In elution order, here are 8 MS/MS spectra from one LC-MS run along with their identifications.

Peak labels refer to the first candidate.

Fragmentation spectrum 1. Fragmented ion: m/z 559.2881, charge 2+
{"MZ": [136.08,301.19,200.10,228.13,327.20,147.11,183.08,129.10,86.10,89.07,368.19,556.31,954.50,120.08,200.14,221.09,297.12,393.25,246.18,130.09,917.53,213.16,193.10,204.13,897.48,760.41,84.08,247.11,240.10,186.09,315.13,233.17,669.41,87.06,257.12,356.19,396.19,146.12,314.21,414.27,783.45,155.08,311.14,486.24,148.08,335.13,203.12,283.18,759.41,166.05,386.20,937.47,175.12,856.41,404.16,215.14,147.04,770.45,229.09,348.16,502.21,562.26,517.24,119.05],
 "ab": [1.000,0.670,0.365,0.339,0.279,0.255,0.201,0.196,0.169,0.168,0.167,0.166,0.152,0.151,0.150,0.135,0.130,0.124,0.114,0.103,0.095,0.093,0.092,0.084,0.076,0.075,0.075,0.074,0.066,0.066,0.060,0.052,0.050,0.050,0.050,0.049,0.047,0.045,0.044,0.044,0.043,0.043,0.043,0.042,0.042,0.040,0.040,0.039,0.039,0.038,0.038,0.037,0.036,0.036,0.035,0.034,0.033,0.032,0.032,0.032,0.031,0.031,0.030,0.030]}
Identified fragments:
y1 +K 147.11
y2 +V 246.18
y3 +F 393.25
y4 +Y 556.31
y6 +NI 783.45
y7 +N 897.48
y8 +G 954.50
b2 +YG 221.09
b3 +N 335.13
b5 +NI 562.26
y1-18 129.10
y1-17 130.09
y8-17 937.47
a2 193.10
immonium K-17 84.08
immonium L/I 86.10
immonium N 87.06
immonium F 120.08
immonium Y 136.08
First choice: YGNNIYFVK
Certainty: 99%
PTMs: none | Precursor error: +1.1 ppm | Share of listed intensity explained: 42% | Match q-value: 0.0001 | Species: Psylliodes chrysocephalus | Measured neutral mass: 1116.562 Da

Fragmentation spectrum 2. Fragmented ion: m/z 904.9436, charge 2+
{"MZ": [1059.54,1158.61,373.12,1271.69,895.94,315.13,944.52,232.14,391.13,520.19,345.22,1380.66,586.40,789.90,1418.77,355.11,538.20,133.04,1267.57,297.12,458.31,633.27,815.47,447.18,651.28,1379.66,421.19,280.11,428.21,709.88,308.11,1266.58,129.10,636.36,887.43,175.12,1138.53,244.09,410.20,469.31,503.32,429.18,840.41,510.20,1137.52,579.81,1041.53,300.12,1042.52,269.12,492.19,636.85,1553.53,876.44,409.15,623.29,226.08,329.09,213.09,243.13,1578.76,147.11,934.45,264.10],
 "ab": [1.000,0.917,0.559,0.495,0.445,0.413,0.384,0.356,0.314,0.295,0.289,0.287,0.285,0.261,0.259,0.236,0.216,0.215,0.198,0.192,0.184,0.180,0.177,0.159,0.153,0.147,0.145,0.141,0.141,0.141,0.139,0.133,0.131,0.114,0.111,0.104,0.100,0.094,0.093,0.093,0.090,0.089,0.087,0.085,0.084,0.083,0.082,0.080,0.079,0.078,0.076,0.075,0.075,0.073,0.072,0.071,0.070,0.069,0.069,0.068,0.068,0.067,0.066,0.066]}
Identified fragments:
y1 +R 175.12
y2 +G 232.14
y3 +I 345.22
y4 +I 458.31
y5 +K 586.40
y7 +ND 815.47
y8 +E 944.52
y9 +D 1059.54
y10 +V 1158.61
y10^2 579.81
y11 +L 1271.69
y11^2 636.36
y12 +F 1418.77
y12^2 709.88
y13^2 +C(cam) 789.90
b3 +ETC(cam) 391.13
b4 +F 538.20
b5 +L 651.28
y9-18 1041.53
y9-17 1042.52
b2-18 213.09
b3-18 373.12
b4-18 520.19
b5-18 633.27
a4 510.20
a5 623.29
p-18^2 895.94
internal EN-18 226.08
internal EN 244.09
internal C(cam)F-28 280.11
internal C(cam)F 308.11
internal TC(cam)F 409.15
internal C(cam)FL 421.19
immonium C(cam) 133.04
First choice: ETC(cam)FLVDENDKIIGR
Certainty: 99%
PTMs: carbamidomethylation on C3 | Precursor error: -2.7 ppm | Share of listed intensity explained: 70% | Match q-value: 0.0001 | Species: Psylliodes chrysocephalus | Measured neutral mass: 1807.873 Da

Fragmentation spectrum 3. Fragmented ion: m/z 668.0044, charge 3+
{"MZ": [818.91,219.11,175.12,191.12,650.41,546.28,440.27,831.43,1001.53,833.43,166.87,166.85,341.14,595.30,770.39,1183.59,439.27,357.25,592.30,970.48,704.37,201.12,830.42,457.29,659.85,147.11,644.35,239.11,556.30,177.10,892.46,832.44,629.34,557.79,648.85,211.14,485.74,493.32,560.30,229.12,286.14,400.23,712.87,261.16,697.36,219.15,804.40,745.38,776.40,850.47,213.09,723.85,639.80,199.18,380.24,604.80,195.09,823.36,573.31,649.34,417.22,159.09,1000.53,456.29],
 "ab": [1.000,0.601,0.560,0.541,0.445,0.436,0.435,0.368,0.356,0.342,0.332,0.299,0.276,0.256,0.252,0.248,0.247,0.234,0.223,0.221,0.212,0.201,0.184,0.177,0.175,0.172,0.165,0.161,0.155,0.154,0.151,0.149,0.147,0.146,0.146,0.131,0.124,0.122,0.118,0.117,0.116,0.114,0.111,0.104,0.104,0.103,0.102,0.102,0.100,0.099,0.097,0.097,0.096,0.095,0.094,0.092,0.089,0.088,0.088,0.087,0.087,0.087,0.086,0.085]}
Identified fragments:
y1 +R 175.12
y3 +PQ 400.23
y6 +GTA 629.34
y7 +F 776.40
y8 +G 833.43
y8^2 417.22
y9 +H 970.48
y9^2 485.74
y12 +GGV 1183.59
y12^2 592.30
y13^2 +I 648.85
y14^2 +Q 712.87
y15^2 +D 770.39
y16^2 +P 818.91
y16^3 546.28
y17^2 +F 892.46
y17^3 595.30
b2 +AF 219.11
y14-17^2 704.37
a2 191.12
internal HG 195.09
internal PD 213.09
internal PDQ 341.14
First choice: AFFPDQIGGVHGFGTAPQR
Certainty: 99%
PTMs: none | Precursor error: +2.8 ppm | Share of listed intensity explained: 48% | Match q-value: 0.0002 | Species: Psylliodes chrysocephalus | Measured neutral mass: 2000.991 Da

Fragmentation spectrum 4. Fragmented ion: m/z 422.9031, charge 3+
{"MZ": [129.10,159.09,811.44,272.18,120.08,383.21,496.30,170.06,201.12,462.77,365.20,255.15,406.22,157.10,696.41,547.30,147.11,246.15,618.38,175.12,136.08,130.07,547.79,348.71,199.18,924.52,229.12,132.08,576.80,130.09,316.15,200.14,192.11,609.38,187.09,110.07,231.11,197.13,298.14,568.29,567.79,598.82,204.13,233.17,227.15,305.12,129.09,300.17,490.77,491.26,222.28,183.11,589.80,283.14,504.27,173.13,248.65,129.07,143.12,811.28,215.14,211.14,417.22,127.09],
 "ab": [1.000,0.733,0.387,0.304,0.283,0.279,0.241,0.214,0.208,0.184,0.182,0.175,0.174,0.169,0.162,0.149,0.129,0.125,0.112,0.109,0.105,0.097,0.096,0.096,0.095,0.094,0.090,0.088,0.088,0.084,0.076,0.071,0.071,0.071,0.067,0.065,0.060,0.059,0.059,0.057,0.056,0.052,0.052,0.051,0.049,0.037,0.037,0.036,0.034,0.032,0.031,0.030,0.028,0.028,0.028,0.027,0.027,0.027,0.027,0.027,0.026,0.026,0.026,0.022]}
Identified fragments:
y1 +R 175.12
y2 +A 246.15
y3 +H 383.21
y3^2 192.11
y4 +I 496.30
y4^2 248.65
y5 +L 609.38
y6 +S 696.41
y6^2 348.71
y7 +D 811.44
y7^2 406.22
y8 +L 924.52
y8^2 462.77
b2 +GV 157.10
y9-17^2 547.30
a2 129.10
internal SL-28 173.13
internal SL-18 183.11
internal SL 201.12
internal LD 229.12
internal WL-28 272.18
internal LDS-18 298.14
internal WL 300.17
internal LDS 316.15
immonium H 110.07
immonium W 159.09
First choice: GVWLDSLIHAR
Certainty: 99%
PTMs: none | Precursor error: -0.5 ppm | Share of listed intensity explained: 64% | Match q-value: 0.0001 | Species: Psylliodes chrysocephalus | Measured neutral mass: 1265.687 Da

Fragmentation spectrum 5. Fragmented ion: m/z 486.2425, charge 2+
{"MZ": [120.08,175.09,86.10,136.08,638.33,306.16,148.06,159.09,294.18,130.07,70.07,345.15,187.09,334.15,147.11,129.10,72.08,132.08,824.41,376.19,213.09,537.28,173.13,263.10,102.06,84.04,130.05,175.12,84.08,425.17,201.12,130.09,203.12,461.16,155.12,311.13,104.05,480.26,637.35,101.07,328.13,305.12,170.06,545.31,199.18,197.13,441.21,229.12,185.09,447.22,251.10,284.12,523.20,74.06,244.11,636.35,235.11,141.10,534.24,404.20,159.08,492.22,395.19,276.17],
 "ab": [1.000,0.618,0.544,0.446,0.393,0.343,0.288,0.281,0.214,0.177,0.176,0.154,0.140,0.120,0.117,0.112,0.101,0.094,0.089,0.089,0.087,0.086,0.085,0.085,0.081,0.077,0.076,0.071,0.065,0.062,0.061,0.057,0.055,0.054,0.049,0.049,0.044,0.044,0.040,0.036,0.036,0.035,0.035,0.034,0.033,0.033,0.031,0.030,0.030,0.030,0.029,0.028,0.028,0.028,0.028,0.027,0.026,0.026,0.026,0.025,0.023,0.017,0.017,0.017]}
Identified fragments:
y1 +K 147.11
y2 +F 294.18
y3 +W 480.26
y4 +G 537.28
y5 +T 638.33
y6 +W 824.41
b2 +FW 334.15
b4 +TG 492.22
y1-18 129.10
y1-17 130.09
y2-18 276.17
y6-17^2 404.20
a2 306.16
internal WTG 345.15
immonium T 74.06
immonium K-17 84.08
immonium F 120.08
immonium W 159.09
First choice: FWTGWFK
Certainty: 99%
PTMs: none | Precursor error: +0.3 ppm | Share of listed intensity explained: 43% | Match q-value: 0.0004 | Species: Psylliodes chrysocephalus | Measured neutral mass: 970.470 Da

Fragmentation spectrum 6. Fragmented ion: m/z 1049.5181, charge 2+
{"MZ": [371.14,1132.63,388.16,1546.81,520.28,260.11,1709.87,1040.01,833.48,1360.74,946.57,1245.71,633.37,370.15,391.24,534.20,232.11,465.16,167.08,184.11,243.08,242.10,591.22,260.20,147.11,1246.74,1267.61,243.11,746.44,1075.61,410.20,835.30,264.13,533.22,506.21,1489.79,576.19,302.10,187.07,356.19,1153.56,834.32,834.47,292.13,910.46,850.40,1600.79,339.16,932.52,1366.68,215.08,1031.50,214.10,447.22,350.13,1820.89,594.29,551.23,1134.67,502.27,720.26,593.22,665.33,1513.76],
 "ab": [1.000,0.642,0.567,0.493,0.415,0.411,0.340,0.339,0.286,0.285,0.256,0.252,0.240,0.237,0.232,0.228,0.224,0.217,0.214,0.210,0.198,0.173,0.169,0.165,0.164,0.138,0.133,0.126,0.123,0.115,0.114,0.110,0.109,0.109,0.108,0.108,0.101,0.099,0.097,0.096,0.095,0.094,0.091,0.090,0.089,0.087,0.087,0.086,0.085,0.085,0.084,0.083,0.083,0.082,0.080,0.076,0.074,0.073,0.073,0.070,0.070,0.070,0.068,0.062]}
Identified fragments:
y1 +K 147.11
y2 +L 260.20
y3 +M 391.24
y4 +E 520.28
y5 +I 633.37
y6 +L 746.44
y7 +S 833.48
y8 +L 946.57
y9 +E 1075.61
y10 +G 1132.63
y11 +L 1245.71
y12 +D 1360.74
y13 +E 1489.79
y14 +G 1546.81
y15 +Y 1709.87
b2 +QM 260.11
b3 +Q 388.16
b4 +Y 551.23
y4-18 502.27
y16-17 1820.89
y16-18^2 910.46
b2-18 242.10
b2-17 243.08
b3-18 370.15
b3-17 371.14
b4-18 533.22
b4-17 534.20
b5-17 591.22
b6-17 720.26
b7-17 835.30
a2 232.11
p-18^2 1040.01
internal GE 187.07
internal QY-28 264.13
internal QY 292.13
internal GED 302.10
internal YGE 350.13
internal YGED 465.16
First choice: QMQYGEDLGELSLIEMLK selected as M+1
Certainty: 90%
PTMs: none | Share of listed intensity explained: 77% | Measured neutral mass: 2097.022 Da (M+1 peak)

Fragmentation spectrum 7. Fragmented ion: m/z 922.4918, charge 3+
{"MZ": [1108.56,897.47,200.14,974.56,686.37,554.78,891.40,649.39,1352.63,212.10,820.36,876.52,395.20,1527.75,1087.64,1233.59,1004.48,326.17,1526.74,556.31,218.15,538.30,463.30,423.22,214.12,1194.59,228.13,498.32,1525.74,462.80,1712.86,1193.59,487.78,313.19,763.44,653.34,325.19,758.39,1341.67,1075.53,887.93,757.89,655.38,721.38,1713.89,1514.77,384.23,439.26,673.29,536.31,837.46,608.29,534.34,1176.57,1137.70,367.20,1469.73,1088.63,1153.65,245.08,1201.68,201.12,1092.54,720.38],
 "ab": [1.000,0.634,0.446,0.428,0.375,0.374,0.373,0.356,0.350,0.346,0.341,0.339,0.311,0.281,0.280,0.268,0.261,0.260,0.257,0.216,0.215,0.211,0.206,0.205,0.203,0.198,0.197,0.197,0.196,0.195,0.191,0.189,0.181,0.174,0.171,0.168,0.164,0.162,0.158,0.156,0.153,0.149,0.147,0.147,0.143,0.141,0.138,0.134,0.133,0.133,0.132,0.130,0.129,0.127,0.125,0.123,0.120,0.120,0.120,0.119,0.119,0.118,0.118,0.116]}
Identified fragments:
y2 +AK 218.15
y6 686.37
y8 +PN 897.47
y10 +PN 1108.56
y10^2 554.78
y12 +DE 1352.63
b2 +NL 228.13
b3 +P 325.19
b7 763.44
b8 +L 876.52
b11 +PVE 1201.68
y2-17 201.12
a2 200.14
internal PLD 326.17
internal PPLD 423.22
internal PPLDI 536.31
internal PPLDIL 649.39
First choice: NLPPLDILPVELVDEPNPNPLEEAK
Certainty: 90%
Other candidates: NVVATAVNLGIPTPALGTALAFYDGYR selected as M+1 (5%)
The evidence is split between these peptides.
PTMs: none | Precursor error: +0.0 ppm | Share of listed intensity explained: 38% | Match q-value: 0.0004 | Species: Psylliodes chrysocephalus | Measured neutral mass: 2764.454 Da

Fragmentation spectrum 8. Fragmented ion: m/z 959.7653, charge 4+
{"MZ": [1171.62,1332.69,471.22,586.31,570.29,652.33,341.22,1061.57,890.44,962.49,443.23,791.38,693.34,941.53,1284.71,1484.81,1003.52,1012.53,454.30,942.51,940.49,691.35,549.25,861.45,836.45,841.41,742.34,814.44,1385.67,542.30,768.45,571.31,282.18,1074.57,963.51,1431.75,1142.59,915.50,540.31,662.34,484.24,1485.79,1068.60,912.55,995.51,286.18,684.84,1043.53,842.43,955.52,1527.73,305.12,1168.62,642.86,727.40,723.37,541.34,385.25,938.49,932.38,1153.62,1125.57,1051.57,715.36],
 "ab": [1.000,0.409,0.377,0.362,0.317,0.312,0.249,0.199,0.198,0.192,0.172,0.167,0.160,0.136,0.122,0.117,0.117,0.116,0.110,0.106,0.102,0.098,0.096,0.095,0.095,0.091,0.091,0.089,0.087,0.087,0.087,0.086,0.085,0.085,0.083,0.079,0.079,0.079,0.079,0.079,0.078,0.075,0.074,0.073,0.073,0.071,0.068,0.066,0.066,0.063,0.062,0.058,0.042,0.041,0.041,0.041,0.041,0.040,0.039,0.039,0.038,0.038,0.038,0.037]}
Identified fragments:
y5 549.25
y6 +L 662.34
y7 +E 791.38
y8 +V 890.44
y9 +I 1003.52
y10 +A 1074.57
y11 +P 1171.62
y11^2 586.31
y12 +L 1284.71
y12^2 642.86
y14 +SL 1484.81
b3 +LNI 341.22
b4 +I 454.30
b5 +S 541.34
b9 1043.53
b10 +V 1142.59
b12 +NE 1385.67
y11-18 1153.62
b10-17 1125.57
p-17^4 955.52
internal LPA 282.18
First choice: LNIISNLDC(cam)VNEVIGIQQLSQSLLPAIVELAEDSK
Certainty: 90%
PTMs: carbamidomethylation on C9 | Precursor error: +0.8 ppm | Share of listed intensity explained: 41% | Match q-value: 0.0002 | Species: Psylliodes chrysocephalus | Measured neutral mass: 3835.032 Da

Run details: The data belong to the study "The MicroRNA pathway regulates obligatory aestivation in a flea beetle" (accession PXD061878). This sample is of Psylliodes chrysocephalus origin. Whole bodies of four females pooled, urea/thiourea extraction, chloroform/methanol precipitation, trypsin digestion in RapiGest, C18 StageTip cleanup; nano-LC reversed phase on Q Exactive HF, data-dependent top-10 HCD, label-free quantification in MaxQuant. Sample conditions: material: whole body, adult females (pool of 4). Digested with trypsin. How were the ions fragmented? By HCD.